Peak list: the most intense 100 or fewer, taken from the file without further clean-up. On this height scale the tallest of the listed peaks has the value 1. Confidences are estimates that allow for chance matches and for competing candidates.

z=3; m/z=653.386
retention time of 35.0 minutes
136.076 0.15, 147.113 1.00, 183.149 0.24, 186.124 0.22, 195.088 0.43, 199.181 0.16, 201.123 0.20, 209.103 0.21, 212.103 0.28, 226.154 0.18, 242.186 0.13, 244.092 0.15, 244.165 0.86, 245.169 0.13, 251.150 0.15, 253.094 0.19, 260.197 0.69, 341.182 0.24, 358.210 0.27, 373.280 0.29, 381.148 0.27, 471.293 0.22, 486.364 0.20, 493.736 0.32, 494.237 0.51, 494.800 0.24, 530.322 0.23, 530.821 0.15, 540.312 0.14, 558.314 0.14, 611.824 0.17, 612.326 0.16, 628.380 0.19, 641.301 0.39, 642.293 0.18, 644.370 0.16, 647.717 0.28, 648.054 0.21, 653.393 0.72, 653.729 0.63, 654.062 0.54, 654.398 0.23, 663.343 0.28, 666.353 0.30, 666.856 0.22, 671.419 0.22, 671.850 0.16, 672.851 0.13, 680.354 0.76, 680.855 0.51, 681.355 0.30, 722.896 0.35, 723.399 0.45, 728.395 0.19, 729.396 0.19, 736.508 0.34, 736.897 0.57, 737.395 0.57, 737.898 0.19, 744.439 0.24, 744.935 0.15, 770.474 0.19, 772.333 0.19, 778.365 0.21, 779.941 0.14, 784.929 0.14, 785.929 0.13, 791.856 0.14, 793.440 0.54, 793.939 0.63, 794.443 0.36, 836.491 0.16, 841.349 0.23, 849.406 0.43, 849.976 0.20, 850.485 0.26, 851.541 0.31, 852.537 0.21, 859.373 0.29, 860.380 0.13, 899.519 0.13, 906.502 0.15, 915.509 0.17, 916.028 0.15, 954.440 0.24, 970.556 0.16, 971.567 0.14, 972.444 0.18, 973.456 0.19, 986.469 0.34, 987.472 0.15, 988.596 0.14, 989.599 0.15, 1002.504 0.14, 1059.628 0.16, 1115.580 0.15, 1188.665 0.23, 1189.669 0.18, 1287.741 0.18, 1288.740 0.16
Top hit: KGTAISLVEAHDHLLLLK
Probability correct: 99%
Modified residues: none
Formula: C89H152N24O25
Monoisotopic mass: 1957.1360 Da
Explained intensity: 53%
Bond coverage: 15 of 17
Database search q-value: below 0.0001
Peak annotations:
y1+ 147.113
b2+ 186.124
internal IS 201.123
internal AH 209.103
y2-H2O+ 242.186
internal HL 251.150
internal HD 253.094
y2+ 260.197
b4-NH3+ 341.182
b4+ 358.210
y3+ 373.280
b5+ 471.293
y4+ 486.364
y8++ 494.800
y9++ 530.322
y9++ isotope 530.821
b6-H2O+ 540.312
b12++ 611.824
b12++ isotope 612.326
y11++ 644.370
precursor-NH3+++ 647.717
precursor-NH3+++ isotope 648.054
b13-NH3++ 671.850
b13++ 680.354
b13++ isotope 680.855
b13++ 2nd isotope 681.355
y6+ 736.508
b14++ 736.897
b14++ isotope 737.395
b14++ 2nd isotope 737.898
y13++ 744.439
y13++ isotope 744.935
b8+ 770.474
b15-NH3++ 784.929
b15++ 793.440
b15++ isotope 793.939
b15++ 2nd isotope 794.443
y15++ 836.491
b16++ 849.976
b16++ isotope 850.485
y7+ 851.541
y7+ isotope 852.537
b9+ 899.519
b10+ 970.556
b10+ isotope 971.567
y8+ 988.596
y8+ isotope 989.599
y9+ 1059.628
y10+ 1188.665
y10+ isotope 1189.669
y11+ 1287.741
y11+ isotope 1288.740

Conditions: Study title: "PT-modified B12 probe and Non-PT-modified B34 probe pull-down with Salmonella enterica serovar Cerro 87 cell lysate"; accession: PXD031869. Organism of origin: Salmonella enterica subsp. enterica serovar Cerro. Protease: trypsin. The mass spectrometer used for acquisition was Q Exactive.